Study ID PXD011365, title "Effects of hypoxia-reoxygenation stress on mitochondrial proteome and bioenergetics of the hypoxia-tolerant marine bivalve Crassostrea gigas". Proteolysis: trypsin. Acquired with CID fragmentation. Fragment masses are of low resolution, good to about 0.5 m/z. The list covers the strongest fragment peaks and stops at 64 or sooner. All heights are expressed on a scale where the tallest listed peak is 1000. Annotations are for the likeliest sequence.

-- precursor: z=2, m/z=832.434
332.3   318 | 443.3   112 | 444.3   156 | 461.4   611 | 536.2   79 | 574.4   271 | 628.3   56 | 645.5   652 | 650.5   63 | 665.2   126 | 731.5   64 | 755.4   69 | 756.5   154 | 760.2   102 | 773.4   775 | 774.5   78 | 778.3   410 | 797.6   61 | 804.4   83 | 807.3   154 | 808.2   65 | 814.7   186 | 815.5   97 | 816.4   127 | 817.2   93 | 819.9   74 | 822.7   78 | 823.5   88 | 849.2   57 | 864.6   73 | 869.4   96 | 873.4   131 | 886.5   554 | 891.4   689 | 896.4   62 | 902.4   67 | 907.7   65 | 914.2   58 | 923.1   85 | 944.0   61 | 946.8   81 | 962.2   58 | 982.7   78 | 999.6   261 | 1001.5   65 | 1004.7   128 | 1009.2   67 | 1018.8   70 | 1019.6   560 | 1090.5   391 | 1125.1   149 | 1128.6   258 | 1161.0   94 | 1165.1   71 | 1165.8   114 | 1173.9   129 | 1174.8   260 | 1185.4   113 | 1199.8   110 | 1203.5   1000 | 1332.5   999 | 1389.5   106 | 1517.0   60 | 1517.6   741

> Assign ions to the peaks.
y3 or a3 332.3
b4-H2O or y4-H2O 443.3
y4 or b4 461.4
b5 574.4
b7-H2O 756.5
p-H2O^2 823.5
y8-NH3 873.4
y10 1090.5
b11-H2O or y11-H2O 1185.4
y11 1203.5
b12 1332.5
b13 1389.5
b14 1517.6

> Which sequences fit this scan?
VIM[Oxidation]TLLSDNLSEGQK - 0.95

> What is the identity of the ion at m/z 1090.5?
At m/z 1090.5: y10, corresponding to the last 10 residues (LSDNLSEGQK), charge 1+.

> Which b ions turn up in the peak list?
b5, b12, b13 and b14.